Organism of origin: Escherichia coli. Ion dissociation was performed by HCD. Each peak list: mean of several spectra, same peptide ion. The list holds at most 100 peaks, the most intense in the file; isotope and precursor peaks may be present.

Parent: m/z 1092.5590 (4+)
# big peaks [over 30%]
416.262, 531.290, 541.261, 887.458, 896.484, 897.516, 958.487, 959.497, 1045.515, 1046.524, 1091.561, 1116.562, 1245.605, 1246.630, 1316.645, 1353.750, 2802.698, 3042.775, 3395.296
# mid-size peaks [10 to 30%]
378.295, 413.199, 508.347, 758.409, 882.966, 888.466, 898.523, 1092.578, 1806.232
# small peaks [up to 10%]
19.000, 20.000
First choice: LLIN(+0.98)GELVSGEGEKQPVYN(+0.98)PATGDVLLEIAEASAEQVDAAVR
Est. probability: 60%
Assigned peaks: 416.262 [y(4)]; 531.290 [y(5)]; 541.261 [internal PATGDV]; 758.409 [y(7)]; 882.966 [b(17)^2+]; 887.458 [y(8)]; 888.466 [y(8) isotope]; 958.487 [y(9)]; 959.497 [y(9) isotope]; 1045.515 [y(10)]; 1046.524 [y(10) isotope]; 1116.562 [y(11)]; 1245.605 [y(12)]; 1316.645 [y(13)]